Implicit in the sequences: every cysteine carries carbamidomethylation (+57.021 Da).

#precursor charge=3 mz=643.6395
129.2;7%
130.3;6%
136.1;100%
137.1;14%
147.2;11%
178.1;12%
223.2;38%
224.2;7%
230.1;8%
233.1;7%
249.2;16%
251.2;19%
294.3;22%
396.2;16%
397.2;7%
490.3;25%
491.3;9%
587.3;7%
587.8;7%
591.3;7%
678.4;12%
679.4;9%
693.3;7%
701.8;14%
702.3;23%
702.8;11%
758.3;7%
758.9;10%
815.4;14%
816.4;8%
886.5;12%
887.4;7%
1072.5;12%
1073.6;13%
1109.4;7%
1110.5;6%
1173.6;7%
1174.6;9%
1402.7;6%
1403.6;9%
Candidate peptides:
#1 YSYLNN[+0.9840]TGEAHSTPVFK | 0.50
#2 YSYLN[+0.9840]NTGEAHSTPVFK | 0.45
Same sequence; the site is what is uncertain.
From protein: Phycobilisome protein (Tery_0996, Q117F0)
Protein positions: 63-79
Taxon: Trichodesmium erythraeum
Neutral mass: 1927.897 Da
Peak annotations, assuming the first: 129.2 = y1-H2O, 136.1 = immonium Y, 147.2 = y1, 223.2 = a2, 233.1 = b2-H2O, 251.2 = b2, 294.3 = y2, 396.2 = b3-H2O, 490.3 = y4, 491.3 = y4 iso1, 587.8 = y11++, 591.3 = y5, 678.4 = y6, 702.3 = y13++, 758.9 = y14++, 815.4 = y7, 816.4 = y7 iso1, 886.5 = y8, 887.4 = y8 iso1, 1072.5 = y10, 1173.6 = y11, 1402.7 = y13

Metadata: Sample source (organism): Trichodesmium erythraeum IMS101. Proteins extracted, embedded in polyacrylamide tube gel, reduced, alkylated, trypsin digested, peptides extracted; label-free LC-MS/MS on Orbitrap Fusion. The sample: strain: IMS101. Digestion enzyme: trypsin. Spectrometer: Orbitrap Fusion. Expect fragment mass errors of up to 0.5 m/z.